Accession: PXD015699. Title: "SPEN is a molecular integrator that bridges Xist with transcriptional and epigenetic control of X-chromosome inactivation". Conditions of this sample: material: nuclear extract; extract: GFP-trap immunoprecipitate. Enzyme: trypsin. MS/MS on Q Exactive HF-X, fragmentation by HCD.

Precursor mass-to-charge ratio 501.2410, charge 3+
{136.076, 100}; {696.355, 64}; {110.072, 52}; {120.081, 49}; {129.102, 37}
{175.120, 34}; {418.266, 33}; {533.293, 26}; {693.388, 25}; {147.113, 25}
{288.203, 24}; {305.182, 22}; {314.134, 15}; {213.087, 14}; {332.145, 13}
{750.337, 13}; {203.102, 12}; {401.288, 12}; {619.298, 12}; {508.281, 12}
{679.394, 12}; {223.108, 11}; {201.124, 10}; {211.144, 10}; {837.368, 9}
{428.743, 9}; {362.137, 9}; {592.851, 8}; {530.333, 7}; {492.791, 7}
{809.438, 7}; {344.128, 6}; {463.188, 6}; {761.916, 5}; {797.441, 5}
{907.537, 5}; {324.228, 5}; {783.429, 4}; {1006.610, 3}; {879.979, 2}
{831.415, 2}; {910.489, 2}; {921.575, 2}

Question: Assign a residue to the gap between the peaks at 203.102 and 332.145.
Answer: The difference is 129.043, which corresponds to glutamate (E), residue mass 129.043.

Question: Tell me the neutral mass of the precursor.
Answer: Evaluating 3 × (m/z − 1.00728) gives 1500.701 Da.

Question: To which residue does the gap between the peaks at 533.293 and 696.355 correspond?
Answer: Gap: 163.062 | Match: tyrosine (Y) | Residue mass: 163.063

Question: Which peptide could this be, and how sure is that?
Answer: TTEMETIYDLGTK (99%)

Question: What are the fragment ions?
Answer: 129.102 -> y1-H2O; 136.076 -> imm(Y); 147.113 -> y1; 201.124 -> y4-NH3++; 203.102 -> b2; 305.182 -> y3; 314.134 -> b3-H2O; 332.145 -> b3; 344.128 -> int TEM-H2O; 362.137 -> int TEM; 418.266 -> y4; 463.188 -> b4; 533.293 -> y5; 696.355 -> y6; 809.438 -> y7; 910.489 -> y8

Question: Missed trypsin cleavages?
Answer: None were missed.